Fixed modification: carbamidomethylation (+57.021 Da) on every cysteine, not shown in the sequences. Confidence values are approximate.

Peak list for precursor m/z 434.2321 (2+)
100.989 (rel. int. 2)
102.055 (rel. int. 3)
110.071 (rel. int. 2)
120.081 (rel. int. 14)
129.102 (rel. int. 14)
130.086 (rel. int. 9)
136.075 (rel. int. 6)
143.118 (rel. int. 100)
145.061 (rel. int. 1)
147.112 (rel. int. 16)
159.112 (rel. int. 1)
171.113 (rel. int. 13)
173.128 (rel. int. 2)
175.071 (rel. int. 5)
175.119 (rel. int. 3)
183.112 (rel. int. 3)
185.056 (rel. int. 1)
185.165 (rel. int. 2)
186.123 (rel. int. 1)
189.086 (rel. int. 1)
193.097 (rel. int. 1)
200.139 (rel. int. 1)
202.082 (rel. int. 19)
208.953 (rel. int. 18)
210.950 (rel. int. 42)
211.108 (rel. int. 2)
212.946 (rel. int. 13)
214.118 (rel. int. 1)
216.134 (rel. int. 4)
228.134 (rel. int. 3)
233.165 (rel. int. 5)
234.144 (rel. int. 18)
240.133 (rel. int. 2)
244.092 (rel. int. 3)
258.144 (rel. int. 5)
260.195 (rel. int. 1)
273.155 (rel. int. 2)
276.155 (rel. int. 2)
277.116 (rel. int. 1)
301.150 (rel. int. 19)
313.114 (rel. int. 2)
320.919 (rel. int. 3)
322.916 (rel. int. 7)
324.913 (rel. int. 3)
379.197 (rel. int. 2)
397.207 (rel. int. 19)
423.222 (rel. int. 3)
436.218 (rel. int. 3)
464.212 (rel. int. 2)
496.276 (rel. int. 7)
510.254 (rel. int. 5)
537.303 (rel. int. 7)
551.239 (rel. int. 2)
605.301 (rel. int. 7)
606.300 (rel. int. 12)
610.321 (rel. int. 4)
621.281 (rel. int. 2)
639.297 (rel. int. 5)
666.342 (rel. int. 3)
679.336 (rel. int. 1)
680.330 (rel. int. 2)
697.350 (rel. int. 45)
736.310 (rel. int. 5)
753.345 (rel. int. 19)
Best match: GISNVYSK
Confidence: near certain
Modified residues: none
Molecular formula: C38H62N10O13
Calculated mass: 866.4498 Da
Precursor mass error: -0.2 ppm
Matched intensity: 58%
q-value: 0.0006
Source protein: Dolichyl-diphosphooligosaccharide--protein glycosyltransferase subunit swp1 (swp1, Q54HG9)
Position in protein: 30-37
Species: Dictyostelium discoideum
Observed mass: 866.450 Da
Assignments: 147.112 y_1, 234.144 y_2, 397.207 y_3, 496.276 y_4, 610.321 y_5, 697.350 y_6, 171.113 b_2, 258.144 b_3, 129.102 y_1-H2O, 130.086 y_1-NH3, 216.134 y_2-H2O, 379.197 y_3-H2O, 679.336 y_6-H2O, 680.330 y_6-NH3, 240.133 b_3-H2O, 143.118 a_2, 186.123 NV-CO internal, 202.082 SN internal, 214.118 NV internal, 301.150 SNV internal, 464.212 SNVY internal, 136.075 immonium Y

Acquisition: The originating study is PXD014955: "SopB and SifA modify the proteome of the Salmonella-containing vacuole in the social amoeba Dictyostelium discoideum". The study covers Dictyostelium discoideum and Salmonella enterica subsp. enterica serovar Typhimurium str. 14028S. The enzyme used for digestion was trypsin. For these measurements the instrument was Q Exactive and fragmentation was done by HCD.